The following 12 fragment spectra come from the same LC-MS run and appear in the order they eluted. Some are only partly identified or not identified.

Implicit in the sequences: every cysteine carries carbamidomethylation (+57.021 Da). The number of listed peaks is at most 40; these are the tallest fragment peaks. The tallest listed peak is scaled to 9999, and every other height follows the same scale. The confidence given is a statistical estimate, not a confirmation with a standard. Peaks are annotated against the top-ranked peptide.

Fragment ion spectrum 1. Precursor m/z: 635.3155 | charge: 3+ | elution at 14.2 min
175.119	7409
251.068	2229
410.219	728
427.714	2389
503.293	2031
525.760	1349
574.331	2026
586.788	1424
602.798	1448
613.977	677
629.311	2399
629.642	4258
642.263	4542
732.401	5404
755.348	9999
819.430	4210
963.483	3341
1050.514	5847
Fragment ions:
- 175.119: y1 +R
- 503.293: y4 +EAK
- 574.331: y5 +A
- 732.401: y7 +GT
- 819.430: y8 +S
- 410.219: y8^2
- 963.483: y10 +GS
- 1050.514: y11 +S
- 525.760: y11^2
- 642.263: b7
- 755.348: b8 +I
- 427.714: b9^2 +V
- 613.977: precursor-CH4SO^3
- 629.311: precursor-H2O^3
- 629.642: precursor-NH3^3
Peptide candidates:
1. TM[Oxidation]GHAGAIVSGSSGTAEAKR [good, 90%]
Elemental formula: C76H130N26O29S
Matched intensity: 92%
Order taken from the database: T1-A7, G11-S12, G14-T15, E17-K19

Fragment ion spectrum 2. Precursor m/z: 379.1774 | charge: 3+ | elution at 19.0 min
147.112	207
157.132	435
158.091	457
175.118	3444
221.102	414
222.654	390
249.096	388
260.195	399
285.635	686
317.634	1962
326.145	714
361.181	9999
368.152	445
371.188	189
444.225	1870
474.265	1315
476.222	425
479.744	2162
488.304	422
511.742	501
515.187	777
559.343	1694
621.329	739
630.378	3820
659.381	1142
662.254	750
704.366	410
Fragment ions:
- 175.118: y1 +R
- 361.181: y3 +GE
- 474.265: y4 +L
- 621.329: y5 +F
- 368.152: b3 +TEH
- 515.187: b4 +M[Oxidation]
- 662.254: b5 +F
- 158.091: y1-NH3
- 704.366: y6-CH4SO
- 249.096: b4-H2O^2
Peptide candidates:
1. TEHM[Oxidation]FLGER [firm, 98%]
Elemental formula: C48H74N14O16S
Matched intensity: 52%
Order taken from the database: T1-H3, G7-E8

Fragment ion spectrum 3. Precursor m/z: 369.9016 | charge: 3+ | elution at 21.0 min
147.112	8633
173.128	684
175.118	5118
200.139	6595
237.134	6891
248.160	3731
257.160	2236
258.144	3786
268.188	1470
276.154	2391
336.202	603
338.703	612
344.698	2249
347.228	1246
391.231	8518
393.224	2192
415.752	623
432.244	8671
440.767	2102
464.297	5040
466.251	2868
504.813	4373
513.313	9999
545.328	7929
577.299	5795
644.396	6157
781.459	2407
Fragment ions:
- 147.112: y1 +K
- 276.154: y2 +E
- 432.244: y4 +GV
- 545.328: y5 +L
- 644.396: y6 +V
- 781.459: y7 +H
- 391.231: y7^2
- 440.767: y8^2 +V
- 504.813: y9^2 +K
- 464.297: b4
- 258.144: y2-H2O
- 237.134: int. VH
- 336.202: int. VHV
Peptide candidates:
1. VKVHVLGVEK [firm, 99%]
Elemental formula: C51H90N14O13
Matched intensity: 60%
Order taken from the database: G7-V8

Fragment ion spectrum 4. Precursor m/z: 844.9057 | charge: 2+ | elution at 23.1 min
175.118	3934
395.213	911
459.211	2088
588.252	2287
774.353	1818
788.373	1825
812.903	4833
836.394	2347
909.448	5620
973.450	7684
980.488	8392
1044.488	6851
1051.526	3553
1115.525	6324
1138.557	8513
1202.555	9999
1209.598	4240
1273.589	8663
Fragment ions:
- 175.118: y1 +R
- 459.211: y3 +HM[Oxidation]
- 588.252: y4 +E
- 788.373: y6 +TV
- 973.450: y8 +NA
- 1044.488: y9 +A
- 1115.525: y10 +A
- 1202.555: y11 +S
- 1273.589: y12 +A
- 395.213: y3-CH4SO
- 909.448: y8-CH4SO
- 980.488: y9-CH4SO
- 1051.526: y10-CH4SO
- 1138.557: y11-CH4SO
- 1209.598: y12-CH4SO
- 812.903: precursor-CH4SO^2
- 836.394: precursor-NH3^2
Peptide candidates:
1. GLSSAASAANATVEHM[Oxidation]R [firm, 98%]
Elemental formula: C67H113N23O26S
Matched intensity: 98%
Order taken from the database: G1-A5, N10-A11, T12-V13, H15-M16

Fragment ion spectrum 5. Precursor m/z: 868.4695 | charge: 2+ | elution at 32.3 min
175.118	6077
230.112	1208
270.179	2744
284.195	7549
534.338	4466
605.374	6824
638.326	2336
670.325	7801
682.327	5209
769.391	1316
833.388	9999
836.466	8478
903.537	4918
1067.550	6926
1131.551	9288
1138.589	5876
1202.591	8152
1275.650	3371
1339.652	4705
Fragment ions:
- 175.118: y1 +R
- 833.388: y8
- 1131.551: y12
- 1202.591: y13 +A
- 1339.652: y14 +H
- 670.325: y14^2
- 284.195: b3 +VAI
- 534.338: b5 +IH
- 605.374: b6 +A
- 903.537: b10
- 769.391: y8-CH4SO
- 1067.550: y12-CH4SO
- 1138.589: y13-CH4SO
- 1275.650: y14-CH4SO
- 638.326: y14-CH4SO^2
- 836.466: precursor-CH4SO^2
Peptide candidates:
1. VAIIHAGGLAPGM[Oxidation]NTAAR [tentative, 60%]
2. VAILHAGGLAPGM[Oxidation]NTAAR [speculative, 30%]
The sequence fits with Ile and with Leu.

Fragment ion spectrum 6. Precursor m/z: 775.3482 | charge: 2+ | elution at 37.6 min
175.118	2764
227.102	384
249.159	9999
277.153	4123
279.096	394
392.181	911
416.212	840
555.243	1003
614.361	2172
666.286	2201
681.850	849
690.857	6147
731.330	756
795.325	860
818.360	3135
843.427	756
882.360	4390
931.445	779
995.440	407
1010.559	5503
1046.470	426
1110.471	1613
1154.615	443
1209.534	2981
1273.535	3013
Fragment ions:
- 175.118: y1 +R
- 666.286: y6
- 795.325: y7 +E
- 882.360: y8 +S
- 995.440: y9 +L
- 1110.471: y10 +D
- 1273.535: y11 +Y
- 277.153: b2 +YI
- 555.243: b4 +YD
- 731.330: y7-CH4SO
- 818.360: y8-CH4SO
- 931.445: y9-CH4SO
- 1046.470: y10-CH4SO
- 1209.534: y11-CH4SO
- 249.159: a2
- 279.096: int. YD
- 392.181: int. IYD
Peptide candidates:
1. YIYDLSEGDATM[Oxidation]R [firm, 99%]
Elemental formula: C66H100N16O25S
Matched intensity: 70%
Order taken from the database: Y1-I2, G8-M12

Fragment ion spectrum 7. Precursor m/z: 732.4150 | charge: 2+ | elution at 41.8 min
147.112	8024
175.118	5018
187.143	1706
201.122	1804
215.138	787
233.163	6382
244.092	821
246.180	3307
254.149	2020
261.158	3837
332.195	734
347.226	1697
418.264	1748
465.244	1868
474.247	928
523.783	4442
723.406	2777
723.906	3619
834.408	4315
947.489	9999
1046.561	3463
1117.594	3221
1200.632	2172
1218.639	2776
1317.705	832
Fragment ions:
- 147.112: y1 +K
- 246.180: y2 +V
- 347.226: y3 +T
- 418.264: y4 +A
- 834.408: b8
- 947.489: b9 +I
- 474.247: b9^2
- 1046.561: b10 +V
- 523.783: b10^2
- 1117.594: b11 +A
- 1218.639: b12 +T
- 1317.705: b13 +V
- 465.244: b9-H2O^2
- 1200.632: b12-H2O
- 723.406: precursor-H2O^2
- 723.906: precursor-NH3^2
- 187.143: int. TI-CO
- 201.122: int. TV
- 215.138: int. TI
Peptide candidates:
1. RYAGIGDTIVATVK [good, 90%]
Elemental formula: C65H110N18O20
Matched intensity: 76%
Order taken from the database: R1-T8

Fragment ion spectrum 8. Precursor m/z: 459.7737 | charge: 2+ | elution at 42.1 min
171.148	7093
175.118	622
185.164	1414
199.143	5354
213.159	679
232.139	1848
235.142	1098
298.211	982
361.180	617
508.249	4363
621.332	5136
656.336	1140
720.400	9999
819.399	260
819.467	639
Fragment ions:
- 175.118: y1 +R
- 232.139: y2 +G
- 361.180: y3 +E
- 508.249: y4 +F
- 621.332: y5 +I
- 720.400: y6 +V
- 819.467: y7 +V
- 199.143: b2 +VV
- 298.211: b3 +V
- 171.148: a2
- 185.164: int. VI-CO
- 213.159: int. VI
Peptide candidates:
1. VVVIFEGR [firm, 99%]
Elemental formula: C43H71N11O11
Matched intensity: 94%
Order taken from the database: none

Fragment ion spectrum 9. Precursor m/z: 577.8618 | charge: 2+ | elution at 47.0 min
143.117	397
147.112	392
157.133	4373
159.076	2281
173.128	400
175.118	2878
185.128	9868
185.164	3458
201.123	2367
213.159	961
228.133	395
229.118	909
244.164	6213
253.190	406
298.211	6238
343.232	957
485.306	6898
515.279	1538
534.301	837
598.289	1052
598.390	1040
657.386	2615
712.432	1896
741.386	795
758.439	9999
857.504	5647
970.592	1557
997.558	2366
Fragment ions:
- 147.112: y1 +K
- 244.164: y2 +P
- 343.232: y3 +V
- 657.386: y7
- 758.439: y8 +T
- 857.504: y9 +V
- 970.592: y10 +I
- 185.128: b2 +IA
- 298.211: b3 +I
- 157.133: a2
- 173.128: int. VT-CO
- 185.164: int. IV-CO
- 201.123: int. VT
- 213.159: int. IV
- 228.133: int. GGI
Peptide candidates:
1. IAIVTSGGIVPK [tentative, 50%]
2. IALVTSGGIVPK [tentative, 50%]
The sequence fits with Ile and with Leu.

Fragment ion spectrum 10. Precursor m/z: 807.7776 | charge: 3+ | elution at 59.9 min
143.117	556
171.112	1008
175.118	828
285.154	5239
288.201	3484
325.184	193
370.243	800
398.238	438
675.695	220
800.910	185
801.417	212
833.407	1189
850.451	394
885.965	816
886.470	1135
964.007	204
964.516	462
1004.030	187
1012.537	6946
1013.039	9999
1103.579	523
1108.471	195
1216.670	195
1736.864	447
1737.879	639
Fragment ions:
- 175.118: y1 +R
- 288.201: y2 +L
- 800.910: y14^2
- 850.451: y15^2 +V
- 885.965: y16^2 +A
- 964.007: y18^2 +GV
- 1012.537: y19^2 +P
- 171.112: b2 +GL
- 285.154: b3 +N
- 398.238: b4 +L
- 1004.030: y19-NH3^2
- 143.117: a2
- 370.243: a4
- 325.184: int. NLP
- 801.417: y14^2 iso1
- 886.470: y16^2 iso1
- 964.516: y18^2 iso1
- 1013.039: y19^2 iso1
Peptide candidates:
1. GLNLPGVAVSVPALSEKDRDDLR [good, 90%]
Elemental formula: C104H177N31O35
Matched intensity: 91%
Order taken from the database: G1-L2, G6-V7, S10-D21

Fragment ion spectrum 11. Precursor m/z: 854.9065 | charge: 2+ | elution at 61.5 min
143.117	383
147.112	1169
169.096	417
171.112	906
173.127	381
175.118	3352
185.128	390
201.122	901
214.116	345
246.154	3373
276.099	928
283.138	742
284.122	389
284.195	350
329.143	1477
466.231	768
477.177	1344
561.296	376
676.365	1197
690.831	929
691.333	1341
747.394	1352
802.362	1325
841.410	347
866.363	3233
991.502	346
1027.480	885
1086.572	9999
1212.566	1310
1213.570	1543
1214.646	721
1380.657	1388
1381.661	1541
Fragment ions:
- 147.112: y1 +K
- 466.231: y4 +SMT
- 841.410: y7 +FVE
- 1027.480: y8 +W
- 1212.566: y11 +GGA
- 1380.657: y13 +PA
- 690.831: y13^2
- 214.116: b2 +VN
- 329.143: b3 +D
- 691.333: y13^2 iso1
- 1213.570: y11 iso1
- 1381.661: y13 iso1
Peptide candidates:
1. VNDPAGGAWFVESMTK [good, 90%]
Elemental formula: C76H113N19O24S
Matched intensity: 29%
Order taken from the database: V1-N2, P4-A5, G6-A8, F10-E12, S13-T15

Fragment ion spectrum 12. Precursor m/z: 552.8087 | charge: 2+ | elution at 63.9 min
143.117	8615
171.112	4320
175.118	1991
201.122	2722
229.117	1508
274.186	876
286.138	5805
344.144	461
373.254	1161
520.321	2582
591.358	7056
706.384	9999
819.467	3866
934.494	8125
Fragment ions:
- 175.118: y1 +R
- 274.186: y2 +V
- 373.254: y3 +V
- 520.321: y4 +F
- 591.358: y5 +A
- 706.384: y6 +D
- 819.467: y7 +L
- 934.494: y8 +D
- 171.112: b2 +GL
- 286.138: b3 +D
- 143.117: a2
- 201.122: int. LD-CO
- 229.117: int. LD
- 344.144: int. DLD
Peptide candidates:
1. GLDLDAFVVR [firm, 99%]
Elemental formula: C50H81N13O15
Matched intensity: 100%
Order taken from the database: G1-L2

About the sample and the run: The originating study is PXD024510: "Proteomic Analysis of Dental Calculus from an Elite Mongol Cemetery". Shotgun palaeoproteomics of ancient human dental calculus from Mongol-era elite individuals in permafrost burials was used to detect dietary proteins, especially milk proteins from yak, horse, cattle and sheep/goat. Calculus from 11 adult individuals was analysed, one run per individual, with no experimental groups. Sample details: organism: Homo sapiens; material: dental calculus (archaeological); extract: SP3 protein extraction, trypsin digest. The proteins underwent trypsin digestion.